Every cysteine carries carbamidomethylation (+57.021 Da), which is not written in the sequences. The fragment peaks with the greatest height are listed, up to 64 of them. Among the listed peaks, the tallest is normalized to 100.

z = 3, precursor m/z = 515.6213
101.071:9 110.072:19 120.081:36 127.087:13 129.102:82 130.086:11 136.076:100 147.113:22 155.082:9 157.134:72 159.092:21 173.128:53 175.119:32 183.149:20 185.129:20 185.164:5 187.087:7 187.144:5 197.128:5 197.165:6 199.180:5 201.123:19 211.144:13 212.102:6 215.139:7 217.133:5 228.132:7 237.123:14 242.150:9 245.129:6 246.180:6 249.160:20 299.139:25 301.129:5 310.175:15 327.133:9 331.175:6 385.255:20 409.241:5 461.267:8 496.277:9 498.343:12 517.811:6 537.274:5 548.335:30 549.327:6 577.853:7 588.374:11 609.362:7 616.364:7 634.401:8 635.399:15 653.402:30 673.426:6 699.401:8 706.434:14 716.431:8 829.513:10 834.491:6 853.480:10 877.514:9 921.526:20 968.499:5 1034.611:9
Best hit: ALYYLSQAHLPLR
Posterior probability: 0.99
Not ruled out: -
Modifications: none | Elemental formula: C73H113N19O18 | Share of listed intensity explained: 36% | Bonds covered: 9 of 12 | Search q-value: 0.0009 | Observed mass: 1543.842 Da
Explained peaks: Q immonium at 101.071, H immonium at 110.072, Y immonium at 136.076, a2 at 157.134, y1 at 175.119, b2 at 185.129, y3 at 385.255, y7-NH3++ at 409.241, y8++ at 461.267, y4 at 498.343, y9++ at 517.811, y5 at 635.399, y6 at 706.434, y7 at 834.491, y8 at 921.526, y9 at 1034.611

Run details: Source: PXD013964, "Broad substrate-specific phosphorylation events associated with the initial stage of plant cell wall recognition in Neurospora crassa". Sample from Neurospora crassa. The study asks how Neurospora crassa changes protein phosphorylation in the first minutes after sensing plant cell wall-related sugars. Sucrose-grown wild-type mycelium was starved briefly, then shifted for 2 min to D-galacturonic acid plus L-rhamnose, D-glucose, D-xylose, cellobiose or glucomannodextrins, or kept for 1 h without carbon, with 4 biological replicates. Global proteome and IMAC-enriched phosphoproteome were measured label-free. Recorded for this sample: strain: FGSC 2489; genotype: wild type; medium: Vogel's salts, pre-grown on 2% sucrose; treatment: glucomannodextrins; dose: 2 mM; time: 2 minute. Protease: trypsin. Acquisition instrument: Q Exactive.